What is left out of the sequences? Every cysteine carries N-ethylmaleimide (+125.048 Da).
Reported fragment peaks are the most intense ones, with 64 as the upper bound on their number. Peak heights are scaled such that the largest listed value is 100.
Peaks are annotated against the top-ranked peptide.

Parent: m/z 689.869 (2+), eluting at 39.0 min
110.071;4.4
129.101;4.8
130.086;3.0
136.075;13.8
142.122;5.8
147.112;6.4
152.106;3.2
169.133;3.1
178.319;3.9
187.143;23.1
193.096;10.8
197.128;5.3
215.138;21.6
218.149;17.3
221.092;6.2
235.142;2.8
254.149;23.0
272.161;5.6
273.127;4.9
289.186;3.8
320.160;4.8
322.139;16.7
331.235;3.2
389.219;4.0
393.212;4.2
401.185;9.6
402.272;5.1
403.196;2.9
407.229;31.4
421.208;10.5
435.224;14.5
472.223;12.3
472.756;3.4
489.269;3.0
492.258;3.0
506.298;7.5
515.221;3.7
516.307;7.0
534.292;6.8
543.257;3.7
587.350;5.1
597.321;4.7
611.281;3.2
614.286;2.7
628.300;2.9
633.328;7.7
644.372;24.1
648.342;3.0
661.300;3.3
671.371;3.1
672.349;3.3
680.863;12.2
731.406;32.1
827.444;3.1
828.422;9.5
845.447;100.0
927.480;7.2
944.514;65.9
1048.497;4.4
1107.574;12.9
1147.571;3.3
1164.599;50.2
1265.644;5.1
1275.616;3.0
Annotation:
* 147.112 = y_1
* 218.149 = y_2
* 331.235 = y_3
* 402.272 = y_4
* 516.307 = y_5
* 587.350 = y_6
* 644.372 = y_7
* 731.406 = y_8
* 845.447 = y_9
* 944.514 = y_10
* 472.756 = y_10²⁺
* 1107.574 = y_11
* 1164.599 = y_12
* 1265.644 = y_13
* 633.328 = y_13²⁺
* 215.138 = b_2
* 272.161 = b_3
* 435.224 = b_4
* 534.292 = b_5
* 648.342 = b_6
* 1048.497 = b_11
* 129.101 = y_1-H2O
* 130.086 = y_1-NH3
* 827.444 = y_9-H2O
* 828.422 = y_9-NH3
* 927.480 = y_10-NH3
* 1147.571 = y_12-NH3
* 197.128 = b_2-H2O
* 254.149 = b_3-H2O
* 187.143 = a_2
* 407.229 = a_4
* 506.298 = a_5
* 680.863 = parent-H2O²⁺
* 193.096 = int GY-CO
* 221.092 = int GY
* 320.160 = int GYV
* 322.139 = int TGY
* 421.208 = int TGYV
* 136.075 = imm Y
Rank 1: LTGYVNSGANAIAK, secure
PTMs: none
Calculated mass: 1377.7252 Da
Matched intensity: 85%
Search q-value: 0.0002
Measured neutral mass: 1377.723 Da
Cleavage: one end was not made by the enzyme
Residues the ladder does not order: none

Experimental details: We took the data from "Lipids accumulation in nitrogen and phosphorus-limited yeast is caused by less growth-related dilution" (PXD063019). Organisms in this study: Yarrowia lipolytica and Rhodotorula toruloides. Sample details: strain: IFO0880; material: cells; method: label-free data-dependent acquisition, Orbitrap Fusion Lumos. The proteins had been digested by trypsin. Fragmentation mode: HCD.